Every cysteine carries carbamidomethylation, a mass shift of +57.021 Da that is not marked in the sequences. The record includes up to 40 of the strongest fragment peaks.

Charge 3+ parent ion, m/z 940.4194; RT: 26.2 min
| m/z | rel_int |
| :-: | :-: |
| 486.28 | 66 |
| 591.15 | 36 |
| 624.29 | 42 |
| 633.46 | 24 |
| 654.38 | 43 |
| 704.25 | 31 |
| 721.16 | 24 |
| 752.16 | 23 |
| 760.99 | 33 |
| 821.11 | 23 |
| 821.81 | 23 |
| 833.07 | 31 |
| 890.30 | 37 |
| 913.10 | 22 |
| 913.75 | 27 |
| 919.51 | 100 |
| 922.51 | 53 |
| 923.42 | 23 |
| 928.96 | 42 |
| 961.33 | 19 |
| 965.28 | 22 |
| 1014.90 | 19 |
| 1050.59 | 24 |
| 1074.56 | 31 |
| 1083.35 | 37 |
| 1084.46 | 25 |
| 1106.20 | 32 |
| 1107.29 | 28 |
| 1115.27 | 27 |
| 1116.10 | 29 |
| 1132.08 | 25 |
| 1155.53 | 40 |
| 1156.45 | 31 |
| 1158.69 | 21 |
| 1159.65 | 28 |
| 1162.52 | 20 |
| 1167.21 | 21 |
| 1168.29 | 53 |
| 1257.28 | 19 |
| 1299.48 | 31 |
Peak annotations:
y4	486.28
y6 +PA	654.38
y10	1155.53
y12 +GS	1299.48
y18²⁺	965.28
y21²⁺ +LAD	1115.27
b6	591.15
b7 +L	704.25
b9 +AD	890.30
b10 +A	961.33
b15²⁺	760.99
b17²⁺ +GS	833.07
b21²⁺	1083.35
b22²⁺ +P	1132.08
b23²⁺ +A	1167.21
y22-H2O²⁺	1162.52
b21-H2O²⁺	1074.56
b23-H2O²⁺	1158.69
y10+i	1156.45
Potential peptides:
1) N(-nh3)GADHLLADAYSGHDGSPEM(ox)QPAPQNK [0.35]
Observed mass: 2818.236 Da

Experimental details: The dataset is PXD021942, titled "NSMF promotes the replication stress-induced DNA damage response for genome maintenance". Derived from Homo sapiens. Experimental condition: strain: HEK293T; material: cell lysate; extract: FLAG-M2 immunoprecipitation, in-gel digest. Proteins were proteolysed with trypsin. MS/MS on Orbitrap Fusion Lumos, fragmentation by CID. The fragment scans are low resolution (about ±0.5 m/z).